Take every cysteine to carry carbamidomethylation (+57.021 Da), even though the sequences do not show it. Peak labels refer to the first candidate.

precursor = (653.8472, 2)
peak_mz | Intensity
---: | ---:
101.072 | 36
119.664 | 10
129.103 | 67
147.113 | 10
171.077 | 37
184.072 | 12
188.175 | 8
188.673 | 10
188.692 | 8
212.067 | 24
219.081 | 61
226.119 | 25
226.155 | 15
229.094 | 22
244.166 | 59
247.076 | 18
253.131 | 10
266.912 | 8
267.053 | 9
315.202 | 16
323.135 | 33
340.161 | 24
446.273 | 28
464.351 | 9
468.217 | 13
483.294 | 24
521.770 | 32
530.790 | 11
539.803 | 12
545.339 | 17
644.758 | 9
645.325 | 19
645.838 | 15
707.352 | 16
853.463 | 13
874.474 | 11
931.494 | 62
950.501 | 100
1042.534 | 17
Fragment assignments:
mz,ion
101.072,Imm-Q
129.103,y1-H2O
147.113,y1
212.067,b2-NH3
226.155,y2-H2O
229.094,b2
244.166,y2
315.202,y3
340.161,b3-NH3
468.217,internal PQNQ
483.294,y5
539.803,y10++
645.325,parent-NH3++
853.463,y8
950.501,y9
Likeliest peptide: NNKPQNQPAAPK, 0.99
Formula: C55H91N19O18
Calculated mass: 1305.6789 Da
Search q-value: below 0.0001
From protein: Translation initiation factor IF-2 (infB, P65133)
Protein positions: 109-120
Species: Staphylococcus aureus
Neutral mass: 1305.680 Da
Likely interfering peptide: DMQGSNQVGNKK (2+, m/z 653.31): b2 247.076, y4 446.273, y5 545.339, y8 874.474, y9 931.494

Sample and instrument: In terms of species, the sample is from Staphylococcus aureus. The study examines how the atypical small RNA RsaC of Staphylococcus aureus controls the oxidative stress response, manganese import and nutritional immunity. Label-free proteomics compared cytoplasmic proteins of tested strains grown for 6 h in BHI or in manganese-depleted (chelex-treated) BHI with or without added MnCl2. The digesting enzyme was trypsin.